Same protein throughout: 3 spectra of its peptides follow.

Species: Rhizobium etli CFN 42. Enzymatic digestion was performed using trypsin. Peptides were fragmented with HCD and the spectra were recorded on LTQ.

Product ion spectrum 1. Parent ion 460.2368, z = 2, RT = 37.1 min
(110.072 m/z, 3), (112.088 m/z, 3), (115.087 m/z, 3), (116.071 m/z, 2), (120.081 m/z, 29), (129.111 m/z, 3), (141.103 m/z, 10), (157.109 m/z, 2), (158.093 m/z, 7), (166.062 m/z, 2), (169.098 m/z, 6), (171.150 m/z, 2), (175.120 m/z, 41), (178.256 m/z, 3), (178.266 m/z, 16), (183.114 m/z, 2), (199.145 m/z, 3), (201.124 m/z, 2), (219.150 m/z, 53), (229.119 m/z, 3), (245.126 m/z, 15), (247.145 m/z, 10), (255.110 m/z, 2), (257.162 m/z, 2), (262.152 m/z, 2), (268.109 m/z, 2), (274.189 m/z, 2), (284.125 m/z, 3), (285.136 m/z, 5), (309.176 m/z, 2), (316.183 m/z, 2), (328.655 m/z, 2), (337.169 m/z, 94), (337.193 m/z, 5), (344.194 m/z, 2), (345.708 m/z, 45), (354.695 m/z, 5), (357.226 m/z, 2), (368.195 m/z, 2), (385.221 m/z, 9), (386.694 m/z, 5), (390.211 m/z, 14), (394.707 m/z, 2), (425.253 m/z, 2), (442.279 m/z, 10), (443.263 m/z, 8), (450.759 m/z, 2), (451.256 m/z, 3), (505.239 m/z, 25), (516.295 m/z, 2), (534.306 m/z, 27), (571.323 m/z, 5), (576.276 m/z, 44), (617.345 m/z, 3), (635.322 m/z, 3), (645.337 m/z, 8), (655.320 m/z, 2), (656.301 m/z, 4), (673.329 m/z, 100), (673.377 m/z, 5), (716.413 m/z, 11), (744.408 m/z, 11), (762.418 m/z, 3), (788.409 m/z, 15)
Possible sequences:
* FVPADNTR	firm
Annotated peaks:
m/z 175.120: y1 +R
m/z 390.211: y3 +NT
m/z 505.239: y4 +D
m/z 576.276: y5 +A
m/z 673.329: y6 +P
m/z 337.169: y6²⁺
m/z 247.145: b2 +FV
m/z 344.194: b3 +P
m/z 157.109: y1-H2O
m/z 158.093: y1-NH3
m/z 655.320: y6-H2O
m/z 656.301: y6-NH3
m/z 328.655: y6-NH3²⁺
m/z 219.150: a2
m/z 141.103: internal PA-CO
m/z 169.098: internal PA
m/z 284.125: internal PAD
m/z 112.088: Imm-R-NH3
m/z 120.081: Imm-F
Further peaks fit a co-eluting peptide: LDRPYVR, 2+, precursor 459.76. Ions: b2 229.119, y2 274.189, b3 385.221, y4 534.306, b5 645.337, b6 744.408

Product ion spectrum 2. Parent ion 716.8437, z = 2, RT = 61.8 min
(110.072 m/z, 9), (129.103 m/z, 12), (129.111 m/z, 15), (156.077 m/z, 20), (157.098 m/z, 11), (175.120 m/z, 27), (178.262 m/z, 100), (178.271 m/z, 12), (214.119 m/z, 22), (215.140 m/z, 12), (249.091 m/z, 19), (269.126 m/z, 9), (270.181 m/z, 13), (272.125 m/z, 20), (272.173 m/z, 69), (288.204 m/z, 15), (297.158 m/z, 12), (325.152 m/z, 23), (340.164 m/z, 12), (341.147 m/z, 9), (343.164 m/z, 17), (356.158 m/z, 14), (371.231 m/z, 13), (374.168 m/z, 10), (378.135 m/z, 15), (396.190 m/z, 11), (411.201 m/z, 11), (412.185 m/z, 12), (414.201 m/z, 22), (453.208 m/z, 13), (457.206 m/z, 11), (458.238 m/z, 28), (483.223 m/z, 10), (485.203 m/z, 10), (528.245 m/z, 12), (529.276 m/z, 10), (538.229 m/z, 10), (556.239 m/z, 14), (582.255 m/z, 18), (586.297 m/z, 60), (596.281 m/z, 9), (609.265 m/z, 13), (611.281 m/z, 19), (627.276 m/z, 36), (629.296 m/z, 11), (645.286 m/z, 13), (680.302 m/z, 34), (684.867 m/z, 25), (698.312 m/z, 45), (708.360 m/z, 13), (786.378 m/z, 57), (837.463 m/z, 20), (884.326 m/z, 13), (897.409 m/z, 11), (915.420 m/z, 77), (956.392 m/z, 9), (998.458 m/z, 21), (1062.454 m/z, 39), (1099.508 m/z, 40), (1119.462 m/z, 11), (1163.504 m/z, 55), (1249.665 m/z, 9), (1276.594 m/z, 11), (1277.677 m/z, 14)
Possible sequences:
* GVITM(+15.99)EAEGAGEPR	firm
Annotated peaks:
m/z 175.120: y1 +R
m/z 272.173: y2 +P
m/z 458.238: y4 +GE
m/z 529.276: y5 +A
m/z 586.297: y6 +G
m/z 786.378: y8 +AE
m/z 915.420: y9 +E
m/z 1062.454: y10 +M(+15.99)
m/z 1163.504: y11 +T
m/z 582.255: y11²⁺
m/z 1276.594: y12 +I
m/z 157.098: b2 +GV
m/z 270.181: b3 +I
m/z 371.231: b4 +T
m/z 698.312: y7-NH3
m/z 897.409: y9-H2O
m/z 998.458: y10-CH4SO
m/z 1099.508: y11-CH4SO
m/z 629.296: b6-H2O
m/z 129.103: a2
m/z 215.140: internal IT
m/z 249.091: internal TM(+15.99)
m/z 378.135: internal TM(+15.99)E

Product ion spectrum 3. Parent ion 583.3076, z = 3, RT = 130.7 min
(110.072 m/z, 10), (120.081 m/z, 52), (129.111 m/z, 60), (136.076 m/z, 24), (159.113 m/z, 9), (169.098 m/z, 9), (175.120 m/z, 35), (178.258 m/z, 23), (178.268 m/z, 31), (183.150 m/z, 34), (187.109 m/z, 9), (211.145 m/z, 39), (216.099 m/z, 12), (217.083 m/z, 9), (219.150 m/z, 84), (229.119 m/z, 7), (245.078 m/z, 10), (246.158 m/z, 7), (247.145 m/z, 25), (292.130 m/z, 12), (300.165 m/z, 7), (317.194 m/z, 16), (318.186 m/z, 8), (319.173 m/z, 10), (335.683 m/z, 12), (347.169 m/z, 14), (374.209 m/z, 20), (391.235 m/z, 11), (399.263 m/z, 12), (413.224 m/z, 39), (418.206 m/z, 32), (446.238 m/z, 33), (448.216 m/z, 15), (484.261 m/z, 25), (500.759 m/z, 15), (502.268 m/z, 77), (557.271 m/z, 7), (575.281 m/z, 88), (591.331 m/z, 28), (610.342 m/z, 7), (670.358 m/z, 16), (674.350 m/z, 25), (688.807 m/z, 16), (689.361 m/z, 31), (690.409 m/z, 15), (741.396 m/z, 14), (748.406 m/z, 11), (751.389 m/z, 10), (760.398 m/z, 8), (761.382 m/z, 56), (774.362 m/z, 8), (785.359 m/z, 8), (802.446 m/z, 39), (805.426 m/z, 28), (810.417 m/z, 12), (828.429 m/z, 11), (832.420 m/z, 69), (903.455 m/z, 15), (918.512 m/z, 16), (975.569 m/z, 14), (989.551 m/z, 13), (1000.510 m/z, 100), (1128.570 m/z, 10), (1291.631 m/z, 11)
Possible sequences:
* FVPLYQPAASVEEAAR	firm
Annotated peaks:
m/z 175.120: y1 +R
m/z 246.158: y2 +A
m/z 317.194: y3 +A
m/z 446.238: y4 +E
m/z 575.281: y5 +E
m/z 674.350: y6 +V
m/z 761.382: y7 +S
m/z 832.420: y8 +A
m/z 903.455: y9 +A
m/z 1000.510: y10 +P
m/z 500.759: y10²⁺
m/z 1128.570: y11 +Q
m/z 1291.631: y12 +Y
m/z 751.389: y14²⁺ +PL
m/z 247.145: b2 +FV
m/z 748.406: b6
m/z 300.165: y3-NH3
m/z 557.271: y5-H2O
m/z 828.429: b7-NH3
m/z 219.150: a2
m/z 159.113: internal SV-CO
m/z 169.098: internal PA
m/z 183.150: internal PL-CO
m/z 187.109: internal SV
m/z 211.145: internal PL
m/z 229.119: internal VE
m/z 292.130: internal YQ
m/z 374.209: internal PLY
m/z 502.268: internal PLYQ
m/z 670.358: internal PLYQPA
m/z 120.081: Imm-F
m/z 136.076: Imm-Y

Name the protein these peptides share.
6-phosphogluconolactonase (pgl, Q2KCB7).

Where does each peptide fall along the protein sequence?
FVPADNTR (72-79), FVPLYQPAASVEEAAR (99-114), GVITMEAEGAGEPR (161-174).

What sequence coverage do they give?
38 of 232 amino acid residues (16%).